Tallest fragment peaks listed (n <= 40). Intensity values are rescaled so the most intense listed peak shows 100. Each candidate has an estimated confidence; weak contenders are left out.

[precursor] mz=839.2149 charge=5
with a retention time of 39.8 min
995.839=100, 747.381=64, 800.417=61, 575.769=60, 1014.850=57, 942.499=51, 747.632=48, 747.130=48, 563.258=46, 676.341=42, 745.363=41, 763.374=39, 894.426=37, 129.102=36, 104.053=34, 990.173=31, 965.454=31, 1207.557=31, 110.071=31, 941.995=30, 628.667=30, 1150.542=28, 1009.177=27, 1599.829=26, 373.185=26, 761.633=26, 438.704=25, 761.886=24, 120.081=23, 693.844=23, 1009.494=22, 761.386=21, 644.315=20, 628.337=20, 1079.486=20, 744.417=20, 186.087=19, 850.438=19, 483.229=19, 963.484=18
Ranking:
* HDGPGVLSMANAGPGTNGSQFFITHVPTDWLNGKHTVFGK (confidence 90%)
Error: -0.1 ppm | Bond coverage: 9 of 39 | Protein's organism: Akkermansia muciniphila | Neutral mass: 4191.038 Da | Order not shown by the fragments: H1-V6, M9-A10, G15-V26, P27-K40
Peak identities: 104.053 = immonium M | 110.071 = immonium H | 120.081 = immonium F | 129.102 = y1-18 | 186.087 = int AN | 373.185 = b8-18^2 | 438.704 = b9-18^2 | 483.229 = b10^2 | 563.258 = b6 | 575.769 = b12^2 | 676.341 = b7 | 745.363 = b8-18 | 763.374 = b8 | 800.417 = y14^2 | 963.484 = y26^3 | 965.454 = b10 | 995.839 = y27^3 | 1014.850 = y28^3 | 1079.486 = b11 | 1150.542 = b12 | 1207.557 = b13 | 1599.829 = y14

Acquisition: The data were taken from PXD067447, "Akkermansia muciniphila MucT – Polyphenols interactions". The sample was prepared from Akkermansia muciniphila ATCC BAA-835. The sample: strain: MucT (ATCC BAA-835); material: cells; medium: basal medium; treatment: vehicle control; time: 21 h. The sample was digested using trypsin. Tandem mass spectra were obtained on Orbitrap Exploris 480 by means of HCD fragmentation.